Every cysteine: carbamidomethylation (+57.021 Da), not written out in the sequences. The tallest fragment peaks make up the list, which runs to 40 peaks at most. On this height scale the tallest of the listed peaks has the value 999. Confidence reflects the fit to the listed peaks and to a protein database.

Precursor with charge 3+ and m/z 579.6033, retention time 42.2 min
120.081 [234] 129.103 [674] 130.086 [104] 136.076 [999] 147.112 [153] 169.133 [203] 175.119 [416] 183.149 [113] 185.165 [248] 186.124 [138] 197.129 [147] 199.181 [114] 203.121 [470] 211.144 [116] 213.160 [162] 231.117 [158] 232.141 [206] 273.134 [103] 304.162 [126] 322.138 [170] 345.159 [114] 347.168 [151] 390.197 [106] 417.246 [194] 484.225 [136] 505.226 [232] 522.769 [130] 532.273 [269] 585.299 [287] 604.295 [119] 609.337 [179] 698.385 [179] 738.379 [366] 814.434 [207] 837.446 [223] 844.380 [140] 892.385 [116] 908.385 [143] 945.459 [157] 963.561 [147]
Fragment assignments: 175.119 is y1 +R | 304.162 is y2 +E | 417.246 is y3 +L | 532.273 is y4 +D | 892.385 is y7 +DNM | 186.124 is b2 +GK | 585.299 is b7 | 698.385 is b8 +I
Likeliest peptide: GKDGVGAIM[Oxidation]DNMDLER
How sure: moderate, 65%
Alternative assignments: GKDGVGAIMDNM[Oxidation]DLER [very weak, 35%]
Source protein: Elongation factor G 1 (fusA1, Q1D9P5)
Position in protein: 45-60
Observed mass: 1735.788 Da

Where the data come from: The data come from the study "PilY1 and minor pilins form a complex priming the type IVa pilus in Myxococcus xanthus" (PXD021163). Species of origin: Myxococcus xanthus DK 1622. Cells lysed in 2% SLS at 95 °C, reduced (TCEP), alkylated (iodoacetamide), acetone precipitated, trypsin digested, C18 desalted; nanoLC C18 120 min gradient on Q Exactive Plus, data-dependent MS/MS, label-free quantification (iBAQ). The sample: strain: DK1622 derivative. Digestion of the proteins employed trypsin.